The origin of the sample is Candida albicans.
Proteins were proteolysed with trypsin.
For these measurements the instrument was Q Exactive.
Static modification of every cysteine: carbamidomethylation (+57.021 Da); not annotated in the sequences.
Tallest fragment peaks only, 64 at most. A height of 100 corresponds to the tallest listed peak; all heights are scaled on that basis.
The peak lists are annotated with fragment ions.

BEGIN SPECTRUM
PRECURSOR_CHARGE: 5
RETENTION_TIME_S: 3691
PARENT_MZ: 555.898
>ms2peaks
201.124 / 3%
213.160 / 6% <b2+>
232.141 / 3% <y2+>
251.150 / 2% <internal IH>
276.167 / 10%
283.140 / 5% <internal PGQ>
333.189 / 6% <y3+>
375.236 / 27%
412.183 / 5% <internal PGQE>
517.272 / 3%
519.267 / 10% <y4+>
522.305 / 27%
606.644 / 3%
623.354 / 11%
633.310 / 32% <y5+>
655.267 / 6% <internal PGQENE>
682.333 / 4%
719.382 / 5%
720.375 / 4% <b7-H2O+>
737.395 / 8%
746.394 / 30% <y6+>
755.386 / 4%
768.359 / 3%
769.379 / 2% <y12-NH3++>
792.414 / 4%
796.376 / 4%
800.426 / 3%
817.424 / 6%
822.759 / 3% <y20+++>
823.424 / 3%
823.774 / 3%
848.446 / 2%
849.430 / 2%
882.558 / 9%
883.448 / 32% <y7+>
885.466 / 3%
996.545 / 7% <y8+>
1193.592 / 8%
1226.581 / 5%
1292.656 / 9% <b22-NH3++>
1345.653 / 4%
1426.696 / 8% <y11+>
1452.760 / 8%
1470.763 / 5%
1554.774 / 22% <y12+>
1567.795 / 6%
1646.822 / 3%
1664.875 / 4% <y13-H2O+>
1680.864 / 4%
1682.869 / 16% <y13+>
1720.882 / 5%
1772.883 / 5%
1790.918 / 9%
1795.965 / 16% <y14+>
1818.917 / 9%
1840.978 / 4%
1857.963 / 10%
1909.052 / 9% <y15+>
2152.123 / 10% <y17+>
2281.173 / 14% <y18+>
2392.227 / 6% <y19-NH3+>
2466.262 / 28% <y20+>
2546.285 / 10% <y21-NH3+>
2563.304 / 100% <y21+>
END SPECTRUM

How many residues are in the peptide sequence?
23 amino acid residues.

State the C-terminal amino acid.
R (arginine).

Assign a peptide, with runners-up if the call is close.
VLPGQENELLKKDEWIHINWTGR, 99%

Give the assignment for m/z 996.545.
m/z 996.545: y8+, the last 8 residues (IHINWTGR), charge 1+.

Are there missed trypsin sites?
2, on the C-terminal side of K11 and K12.

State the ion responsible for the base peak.
At m/z 2563.304: y21+, corresponding to the last 21 residues (PGQENELLKKDEWIHINWTGR), charge 1+.

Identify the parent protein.
6-phosphogluconate dehydrogenase, decarboxylating (DOR14, O13287), residues 484 to 506.